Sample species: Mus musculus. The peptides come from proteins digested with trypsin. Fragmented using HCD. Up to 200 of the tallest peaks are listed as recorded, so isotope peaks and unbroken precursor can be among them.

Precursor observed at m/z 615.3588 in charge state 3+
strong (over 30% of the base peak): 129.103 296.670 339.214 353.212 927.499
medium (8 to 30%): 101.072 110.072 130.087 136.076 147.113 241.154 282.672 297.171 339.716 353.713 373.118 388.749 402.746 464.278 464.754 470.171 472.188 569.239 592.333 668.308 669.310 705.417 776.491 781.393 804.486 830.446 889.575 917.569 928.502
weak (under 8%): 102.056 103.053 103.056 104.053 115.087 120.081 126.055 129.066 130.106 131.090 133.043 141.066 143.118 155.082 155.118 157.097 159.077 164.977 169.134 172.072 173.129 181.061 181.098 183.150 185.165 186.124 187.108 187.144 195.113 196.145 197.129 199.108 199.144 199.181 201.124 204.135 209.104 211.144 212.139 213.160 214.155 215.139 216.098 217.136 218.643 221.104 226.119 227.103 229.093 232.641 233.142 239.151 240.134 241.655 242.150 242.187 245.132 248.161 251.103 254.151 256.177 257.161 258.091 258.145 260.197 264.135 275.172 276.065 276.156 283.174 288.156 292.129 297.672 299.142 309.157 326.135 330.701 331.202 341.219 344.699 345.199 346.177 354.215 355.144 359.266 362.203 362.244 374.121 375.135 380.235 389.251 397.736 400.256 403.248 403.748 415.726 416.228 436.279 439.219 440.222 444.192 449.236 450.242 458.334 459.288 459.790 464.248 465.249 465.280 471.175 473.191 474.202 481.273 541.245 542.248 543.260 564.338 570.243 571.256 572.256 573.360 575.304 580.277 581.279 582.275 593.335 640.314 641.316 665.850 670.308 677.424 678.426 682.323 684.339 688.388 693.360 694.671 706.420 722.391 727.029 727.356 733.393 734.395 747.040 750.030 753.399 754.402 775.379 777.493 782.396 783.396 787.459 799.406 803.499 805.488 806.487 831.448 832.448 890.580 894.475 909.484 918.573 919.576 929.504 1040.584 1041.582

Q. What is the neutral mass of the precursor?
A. Result 1843.055 Da; calc: (m/z − 1.00728) × 3.

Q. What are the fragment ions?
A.
* 147.113 = y(1) +K
* 260.197 = y(2) +I
* 359.266 = y(3) +V
* 458.334 = y(4) +V
* 573.360 = y(5) +D
* 733.393 = y(6) +C(cam)
* 830.446 = y(7) +P
* 415.726 = y(7)++
* 927.499 = y(8) +P
* 1040.584 = y(9) +L
* 256.177 = b(2) +VR
* 464.278 = b(4) +AH
* 232.641 = b(4)++
* 592.333 = b(5) +Q
* 296.670 = b(5)++
* 705.417 = b(6) +L
* 353.212 = b(6)++
* 804.486 = b(7) +V
* 402.746 = b(7)++
* 917.569 = b(8) +L
* 459.288 = b(8)++
* 129.103 = y(1)-H2O
* 130.087 = y(1)-NH3
* 242.187 = y(2)-H2O
* 909.484 = y(8)-H2O
* 239.151 = b(2)-NH3
* 120.081 = b(2)-NH3++
* 575.304 = b(5)-NH3
* 288.156 = b(5)-NH3++
* 688.388 = b(6)-NH3
* 344.699 = b(6)-NH3++
* 787.459 = b(7)-NH3
* 436.279 = a(4)
* 564.338 = a(5)
* 677.424 = a(6)
* 776.491 = a(7)
* 889.575 = a(8)
* 183.150 = internal-LP-CO
* 185.165 = internal-LV-CO
* 195.113 = internal-PP
* 199.144 = internal-VV
* 209.104 = internal-AH
* 211.144 = internal-LP
* 213.160 = internal-LV
* 214.155 = internal-QL-CO
* 242.150 = internal-QL
* 258.091 = internal-PC(cam)
* 276.065 = internal-C(cam)D
* 341.219 = internal-QLV
* 355.144 = internal-PPC(cam)
* 373.118 = internal-PC(cam)D
* 375.135 = internal-C(cam)DV
* 470.171 = internal-PPC(cam)D
* 472.188 = internal-PC(cam)DV
* 474.202 = internal-C(cam)DVV
* 569.239 = internal-PPC(cam)DV
* 571.256 = internal-PC(cam)DVV
* 668.308 = internal-PPC(cam)DVV
* 684.339 = internal-PC(cam)DVVI
* 101.072 = immonium Q
* 110.072 = immonium H
* 133.043 = immonium C(cam)
* 130.106 = y(1)-H2O isotope
* 131.090 = y(1)-NH3 isotope
* 233.142 = b(4)++ isotope
* 297.171 = b(5)++ isotope
* 297.672 = b(5)++ 2nd isotope
* 345.199 = b(6)-NH3++ isotope
* 353.713 = b(6)++ isotope
* 354.215 = b(6)++ 2nd isotope
* 374.121 = internal-PC(cam)D isotope
* 403.248 = b(7)++ isotope
* 403.748 = b(7)++ 2nd isotope
* 416.228 = y(7)++ isotope
* 459.790 = b(8)++ isotope
* 465.280 = b(4) isotope
* 471.175 = internal-PPC(cam)D isotope
* 473.191 = internal-PC(cam)DV isotope
* 570.243 = internal-PPC(cam)DV isotope
* 572.256 = internal-PC(cam)DVV isotope
* 593.335 = b(5) isotope
* 669.310 = internal-PPC(cam)DVV isotope
* 670.308 = internal-PPC(cam)DVV 2nd isotope
* 678.426 = a(6) isotope
* 706.420 = b(6) isotope
* 734.395 = y(6) isotope
* 777.493 = a(7) isotope
* 805.488 = b(7) isotope
* 806.487 = b(7) 2nd isotope
* 831.448 = y(7) isotope
* 832.448 = y(7) 2nd isotope
* 890.580 = a(8) isotope
* 918.573 = b(8) isotope
* 919.576 = b(8) 2nd isotope
* 928.502 = y(8) isotope
* 929.504 = y(8) 2nd isotope
* 1041.582 = y(9) isotope

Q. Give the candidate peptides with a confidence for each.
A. VRAHQLVLPPC(cam)DVVIK (prob. 0.99)

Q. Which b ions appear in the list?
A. b2, b4, b5, b6, b7 and b8.